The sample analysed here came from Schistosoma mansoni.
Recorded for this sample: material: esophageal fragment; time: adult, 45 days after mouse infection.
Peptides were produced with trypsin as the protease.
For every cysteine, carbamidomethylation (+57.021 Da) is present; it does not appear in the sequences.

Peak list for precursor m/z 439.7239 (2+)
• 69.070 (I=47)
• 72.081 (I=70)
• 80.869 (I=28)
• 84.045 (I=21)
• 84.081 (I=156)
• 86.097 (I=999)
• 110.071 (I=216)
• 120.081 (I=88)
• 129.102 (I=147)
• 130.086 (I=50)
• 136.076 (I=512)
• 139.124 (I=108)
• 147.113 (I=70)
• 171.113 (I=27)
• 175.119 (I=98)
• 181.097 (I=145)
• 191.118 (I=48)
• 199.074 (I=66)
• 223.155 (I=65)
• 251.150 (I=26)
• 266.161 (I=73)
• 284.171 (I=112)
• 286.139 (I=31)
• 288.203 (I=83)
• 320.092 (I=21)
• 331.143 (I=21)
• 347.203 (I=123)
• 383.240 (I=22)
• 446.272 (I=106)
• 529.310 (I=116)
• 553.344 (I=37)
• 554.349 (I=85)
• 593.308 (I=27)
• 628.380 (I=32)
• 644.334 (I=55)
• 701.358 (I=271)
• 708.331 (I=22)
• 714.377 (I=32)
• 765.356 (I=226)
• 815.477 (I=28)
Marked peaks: 175.12 [y(1)+ +R], 347.20 [y(3)+ +AT], 446.27 [y(4)+ +V], 593.31 [y(5)+ +M[Oxidation]], 708.33 [y(6)+ +D], 765.36 [y(7)+ +G], 171.11 [b(2)+ +IG], 286.14 [b(3)+ +D], 529.31 [y(5)-CH4SO+], 644.33 [y(6)-CH4SO+], 701.36 [y(7)-CH4SO+], 320.09 [internal GDM[Oxidation]], 72.08 [immonium V], 86.10 [immonium L/I]
Putative peptide: IGDM[Oxidation]VATR
How sure: firm, 99%
Modifications: oxidation on M4
Formula: C35H63N11O13S
Calculated mass: 877.4328 Da
Matched intensity: 49%
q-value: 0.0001
Residues whose order the peaks leave open: A6-T7